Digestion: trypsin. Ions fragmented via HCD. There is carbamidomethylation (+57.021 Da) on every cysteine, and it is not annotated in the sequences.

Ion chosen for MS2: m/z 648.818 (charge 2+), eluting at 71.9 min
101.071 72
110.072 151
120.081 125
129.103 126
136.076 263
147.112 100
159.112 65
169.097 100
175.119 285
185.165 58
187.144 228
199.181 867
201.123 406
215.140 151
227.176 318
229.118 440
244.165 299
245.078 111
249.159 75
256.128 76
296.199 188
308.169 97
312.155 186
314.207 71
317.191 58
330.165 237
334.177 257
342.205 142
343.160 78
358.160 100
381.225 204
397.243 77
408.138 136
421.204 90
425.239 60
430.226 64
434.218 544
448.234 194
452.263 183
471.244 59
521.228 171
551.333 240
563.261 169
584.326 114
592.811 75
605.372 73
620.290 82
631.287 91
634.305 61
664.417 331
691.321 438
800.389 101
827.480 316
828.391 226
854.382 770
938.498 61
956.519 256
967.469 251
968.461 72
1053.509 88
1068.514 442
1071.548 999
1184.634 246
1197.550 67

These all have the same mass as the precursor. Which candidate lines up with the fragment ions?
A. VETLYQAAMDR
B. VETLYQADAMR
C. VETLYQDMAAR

Chosen: C (VETLYQDMAAR). The b and y ion matches total 9 for A, 9 for B and 11 for C.

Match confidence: 99%
Marked peaks:
- y7, 854.382
- y9, 1068.514
- b2, 229.118
- y6, 691.321
- a2, 201.123
- y1, 175.119
- immonium Y, 136.076
- y8, 967.469
- b3, 330.165
- y4, 448.234
- b3-18, 312.155
- y5, 563.261
- immonium Q, 101.071
- y10, 1197.550
- y4-18, 430.226
- b4-18, 425.239
- y3, 317.191